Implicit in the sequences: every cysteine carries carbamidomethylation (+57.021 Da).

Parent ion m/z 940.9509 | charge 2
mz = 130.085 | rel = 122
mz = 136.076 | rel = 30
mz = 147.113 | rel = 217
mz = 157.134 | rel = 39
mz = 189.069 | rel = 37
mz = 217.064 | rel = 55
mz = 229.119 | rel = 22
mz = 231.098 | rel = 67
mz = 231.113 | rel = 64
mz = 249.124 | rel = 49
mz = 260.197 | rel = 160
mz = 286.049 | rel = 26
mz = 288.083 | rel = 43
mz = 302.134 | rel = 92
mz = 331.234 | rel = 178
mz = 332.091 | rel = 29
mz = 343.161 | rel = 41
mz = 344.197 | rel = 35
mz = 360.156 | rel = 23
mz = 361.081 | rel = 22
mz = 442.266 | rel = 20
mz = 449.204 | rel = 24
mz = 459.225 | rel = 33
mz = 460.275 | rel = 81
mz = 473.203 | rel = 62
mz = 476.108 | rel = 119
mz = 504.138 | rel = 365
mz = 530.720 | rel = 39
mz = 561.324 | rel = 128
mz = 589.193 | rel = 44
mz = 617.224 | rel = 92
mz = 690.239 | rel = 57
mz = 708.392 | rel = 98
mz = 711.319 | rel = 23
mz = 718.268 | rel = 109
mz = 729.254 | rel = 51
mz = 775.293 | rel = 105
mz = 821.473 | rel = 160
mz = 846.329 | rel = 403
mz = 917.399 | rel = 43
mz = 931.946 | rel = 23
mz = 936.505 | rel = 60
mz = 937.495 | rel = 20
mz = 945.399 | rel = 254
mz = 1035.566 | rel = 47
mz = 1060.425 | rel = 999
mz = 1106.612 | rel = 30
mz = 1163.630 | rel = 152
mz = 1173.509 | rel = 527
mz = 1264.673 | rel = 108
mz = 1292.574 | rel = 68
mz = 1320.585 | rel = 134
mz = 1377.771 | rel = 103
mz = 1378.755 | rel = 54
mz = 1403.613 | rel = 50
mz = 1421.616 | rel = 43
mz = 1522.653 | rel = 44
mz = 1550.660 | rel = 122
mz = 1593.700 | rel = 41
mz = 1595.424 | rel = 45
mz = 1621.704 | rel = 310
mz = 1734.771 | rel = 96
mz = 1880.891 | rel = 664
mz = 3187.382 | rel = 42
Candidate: M[Oxidation]S[Dehydrated]DGDLTGAVDLFTEAIK [60%]; alternatively M[Oxidation]SDGD[Dehydrated]LTGAVDLFTEAIK [15%]; alternatively M[Oxidation]SD[Dehydrated]GDLTGAVDLFTEAIK [15%]
Same sequence; the site is what is uncertain.
From protein: Putative heat shock protein 70 (Hsp70)-interacting protein (G4VJJ1)
Peak identities, taking the likeliest candidate: 130.09 [y1-NH3] | 147.11 [y1] | 189.07 [a2] | 217.06 [b2] | 229.12 [int(DL)] | 231.10 [int(TE)] | 231.11 [int(FT-H2O)] | 249.12 [int(FT)] | 260.20 [y2] | 288.08 [int(DGD)] | 302.13 [int(TEA)] | 331.23 [y3] | 332.09 [b3] | 343.16 [int(GAVD)] | 442.27 [y4-H2O] | 449.20 [int(FTEA)] | 460.28 [y4] | 504.14 [b5] | 561.32 [y5] | 617.22 [b6] | 708.39 [y6] | 718.27 [b7] | 775.29 [b8] | 821.47 [y7] | 846.33 [b9] | 917.40 [a10] | 931.95 [precursor-H2O^2] | 936.51 [y8] | 945.40 [b10] | 1035.57 [y9] | 1060.43 [b11] | 1106.61 [y10] | 1163.63 [y11] | 1173.51 [b12] | 1264.67 [y12] | 1292.57 [a13] | 1320.59 [b13] | 1377.77 [y13] | 1403.61 [b14-H2O] | 1421.62 [b14] | 1550.66 [b15] | 1593.70 [a16] | 1621.70 [b16] | 1734.77 [b17] | 1880.89 [precursor]

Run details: In terms of species, the sample is from Schistosoma mansoni. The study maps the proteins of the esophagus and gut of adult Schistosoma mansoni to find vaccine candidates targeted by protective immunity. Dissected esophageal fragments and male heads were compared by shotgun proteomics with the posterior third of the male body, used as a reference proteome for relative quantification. Sample details: material: esophageal fragment; time: adult, 45 days after mouse infection. enzyme=trypsin.